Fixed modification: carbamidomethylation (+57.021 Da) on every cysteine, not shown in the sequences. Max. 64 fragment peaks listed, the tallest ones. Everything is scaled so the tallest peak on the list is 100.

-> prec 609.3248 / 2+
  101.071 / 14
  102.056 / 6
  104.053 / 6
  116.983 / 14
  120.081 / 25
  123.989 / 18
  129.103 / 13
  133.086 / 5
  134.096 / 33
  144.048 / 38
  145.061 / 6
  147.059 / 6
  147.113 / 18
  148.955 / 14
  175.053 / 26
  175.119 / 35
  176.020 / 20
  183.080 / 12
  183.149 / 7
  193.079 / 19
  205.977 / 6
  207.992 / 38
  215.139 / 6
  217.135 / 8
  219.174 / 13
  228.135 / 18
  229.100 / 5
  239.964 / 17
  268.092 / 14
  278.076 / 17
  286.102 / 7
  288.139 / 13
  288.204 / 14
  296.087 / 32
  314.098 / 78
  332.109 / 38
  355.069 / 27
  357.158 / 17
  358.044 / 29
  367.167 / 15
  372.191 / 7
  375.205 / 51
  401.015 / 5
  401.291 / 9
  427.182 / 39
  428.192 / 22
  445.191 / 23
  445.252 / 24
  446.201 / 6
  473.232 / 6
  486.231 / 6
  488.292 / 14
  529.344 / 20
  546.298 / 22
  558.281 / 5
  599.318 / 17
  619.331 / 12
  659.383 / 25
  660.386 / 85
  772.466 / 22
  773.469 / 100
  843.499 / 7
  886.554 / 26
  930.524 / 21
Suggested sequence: (-17.03)-QFINLMLPMK
Estimated confidence: 90%
Alternative assignments: none
Chemical formula: C57H92N12O13S2
Theoretical neutral mass: 1216.6348 Da
Precursor error: +0.2 ppm
Explained intensity: 14%
Backbone bonds with an ion: 6 of 9
Protein match: DNA-dependent protein kinase catalytic subunit (PRKDC, P78527)
Species: Homo sapiens
Measured neutral mass: 1216.635 Da
Order taken from the database: Q1-I3, P8-M9
Peaks accounted for:
375.205 y3+
120.081 imm. F
147.113 y1+
599.318 b5+
488.292 y4+
101.071 imm. Q
129.103 y1-H2O+
619.331 y5+
372.191 b3+
104.053 imm. M
486.231 b4+

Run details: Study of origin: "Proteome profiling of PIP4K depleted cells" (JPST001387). The sample was obtained from Homo sapiens. The sample: strain: U2OS; material: cells. Proteins were cut into peptides with trypsin. MS instrument: Q Exactive.